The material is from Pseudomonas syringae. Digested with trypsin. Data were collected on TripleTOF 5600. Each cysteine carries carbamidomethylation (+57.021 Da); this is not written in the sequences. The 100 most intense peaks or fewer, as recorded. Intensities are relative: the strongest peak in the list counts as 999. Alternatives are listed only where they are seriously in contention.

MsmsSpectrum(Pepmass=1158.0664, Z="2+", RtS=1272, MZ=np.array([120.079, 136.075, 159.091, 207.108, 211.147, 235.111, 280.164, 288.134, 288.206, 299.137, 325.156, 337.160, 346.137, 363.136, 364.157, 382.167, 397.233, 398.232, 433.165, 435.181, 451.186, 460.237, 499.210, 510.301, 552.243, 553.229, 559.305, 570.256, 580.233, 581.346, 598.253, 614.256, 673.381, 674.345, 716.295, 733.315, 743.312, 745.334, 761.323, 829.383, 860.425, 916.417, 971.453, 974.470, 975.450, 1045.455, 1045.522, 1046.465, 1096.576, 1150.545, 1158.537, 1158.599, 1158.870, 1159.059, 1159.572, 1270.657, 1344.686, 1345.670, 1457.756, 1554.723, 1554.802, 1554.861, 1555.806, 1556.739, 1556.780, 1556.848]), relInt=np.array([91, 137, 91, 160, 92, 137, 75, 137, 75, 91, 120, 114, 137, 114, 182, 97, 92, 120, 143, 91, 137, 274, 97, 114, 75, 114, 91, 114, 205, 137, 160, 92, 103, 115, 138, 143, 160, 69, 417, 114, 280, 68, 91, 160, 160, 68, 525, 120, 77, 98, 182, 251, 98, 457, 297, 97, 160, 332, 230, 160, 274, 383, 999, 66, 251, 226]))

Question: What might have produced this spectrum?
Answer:
#1 YAFSEYPLWIANWDVSEPK, 99%

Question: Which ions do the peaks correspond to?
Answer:
120.079: imm(F)
136.075: imm(Y)
159.091: imm(W)
235.111: b2
364.157: internal FSE
460.237: y4
559.305: y5
580.233: b5-H2O
581.346: internal PLWIA
598.253: b5
674.345: y6
743.312: b6-H2O
761.323: b6
860.425: y7
971.453: b8
974.470: y8
1045.522: y9
1344.686: y11
1457.756: y12
1554.802: y13

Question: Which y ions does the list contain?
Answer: y4, y5, y6, y7, y8, y9, y11, y12 and y13.

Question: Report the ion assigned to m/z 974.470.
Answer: m/z 974.470 corresponds to y8, i.e. the last 8 residues (NWDVSEPK), charge 1+.

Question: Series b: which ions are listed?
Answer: b2, b5, b6 and b8.